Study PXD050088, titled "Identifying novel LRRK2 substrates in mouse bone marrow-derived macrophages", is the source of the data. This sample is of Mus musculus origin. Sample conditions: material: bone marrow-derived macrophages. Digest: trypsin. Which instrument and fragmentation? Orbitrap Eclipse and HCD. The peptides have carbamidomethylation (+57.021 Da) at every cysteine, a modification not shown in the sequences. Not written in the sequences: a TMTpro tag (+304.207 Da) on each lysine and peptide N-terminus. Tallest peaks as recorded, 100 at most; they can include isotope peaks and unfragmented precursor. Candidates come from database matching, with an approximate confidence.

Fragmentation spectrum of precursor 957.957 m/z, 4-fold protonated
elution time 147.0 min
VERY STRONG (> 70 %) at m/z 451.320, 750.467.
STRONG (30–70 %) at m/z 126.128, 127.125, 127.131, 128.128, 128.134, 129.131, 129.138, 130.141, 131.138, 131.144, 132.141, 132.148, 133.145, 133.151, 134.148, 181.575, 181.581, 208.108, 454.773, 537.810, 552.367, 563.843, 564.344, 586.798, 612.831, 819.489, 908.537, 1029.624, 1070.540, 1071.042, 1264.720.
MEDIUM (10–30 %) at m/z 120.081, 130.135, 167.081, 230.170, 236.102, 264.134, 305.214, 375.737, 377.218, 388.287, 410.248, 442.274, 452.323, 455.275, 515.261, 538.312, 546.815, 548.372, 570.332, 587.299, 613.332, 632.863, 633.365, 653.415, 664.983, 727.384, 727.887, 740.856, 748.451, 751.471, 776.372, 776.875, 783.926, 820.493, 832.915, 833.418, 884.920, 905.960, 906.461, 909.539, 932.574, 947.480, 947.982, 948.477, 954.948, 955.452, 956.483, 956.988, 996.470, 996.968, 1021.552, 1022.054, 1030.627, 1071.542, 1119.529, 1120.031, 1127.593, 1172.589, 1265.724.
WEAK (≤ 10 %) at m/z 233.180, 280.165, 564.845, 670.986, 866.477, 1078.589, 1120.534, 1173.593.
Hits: {"HQVRT(+79.97)PS(+79.97)PLALEDTVELSS(+79.97)PPLS(+79.97)PTTK": "fairly confident", "HQVRT(+79.97)PS(+79.97)PLALEDTVELS(+79.97)SPPLS(+79.97)PTTK": "doubtful"}
Modified residues: phosphorylation on T5, phosphorylation on S7, phosphorylation on S19 and phosphorylation on S23
Matched intensity: 75%
Bonds covered: 13 of 26
Interpreted peaks for the leading candidate:
* 126.128 = tag reporter
* 127.125 = tag reporter
* 127.131 = tag reporter
* 128.128 = tag reporter
* 128.134 = tag reporter
* 129.131 = tag reporter
* 129.138 = tag reporter
* 130.135 = tag reporter
* 130.141 = tag reporter
* 131.138 = tag reporter
* 131.144 = tag reporter
* 132.141 = tag reporter
* 132.148 = tag reporter
* 133.145 = tag reporter
* 133.151 = tag reporter
* 134.148 = tag reporter
* 305.214 = intact tag
* 375.737 = y4^2+
* 410.248 = y5-H3PO4^2+
* 442.274 = b1
* 451.320 = y1
* 452.323 = y1 isotope
* 454.773 = b5-H3PO4^2+
* 455.275 = b5-H3PO4^2+ isotope
* 552.367 = y2
* 563.843 = y8-H3PO4^2+
* 564.344 = y8-H3PO4^2+ isotope
* 564.845 = y8-H3PO4^2+ 2nd isotope
* 570.332 = b2
* 586.798 = b7-H3PO4^2+
* 587.299 = b7-H3PO4^2+ isotope
* 612.831 = y8^2+
* 613.332 = y8^2+ isotope
* 653.415 = y3
* 727.384 = b10-H3PO4^2+
* 727.887 = b10-H3PO4^2+ isotope
* 740.856 = b9^2+
* 750.467 = y4
* 751.471 = y4 isotope
* 776.372 = b10^2+
* 776.875 = b10^2+ isotope
* 783.926 = b11-H3PO4^2+
* 819.489 = y5-H3PO4
* 820.493 = y5-H3PO4 isotope
* 832.915 = b11^2+
* 833.418 = b11^2+ isotope
* 905.960 = b13-H3PO4^2+
* 906.461 = b13-H3PO4^2+ isotope
* 908.537 = b5-H3PO4
* 909.539 = b5-H3PO4 isotope
* 932.574 = y6-H3PO4
* 954.948 = b13^2+
* 955.452 = b13^2+ isotope
* 996.470 = b14-H2O^2+
* 996.968 = b14-H2O^2+ isotope
* 1029.624 = y7-H3PO4
* 1030.627 = y7-H3PO4 isotope
* 1070.540 = b16-H3PO4^2+
* 1071.042 = b16-H3PO4^2+ isotope
* 1071.542 = b16-H3PO4^2+ 2nd isotope
* 1119.529 = b16^2+
* 1120.031 = b16^2+ isotope
* 1120.534 = b16^2+ 2nd isotope
* 1127.593 = y7
* 1172.589 = b7-H3PO4
* 1173.593 = b7-H3PO4 isotope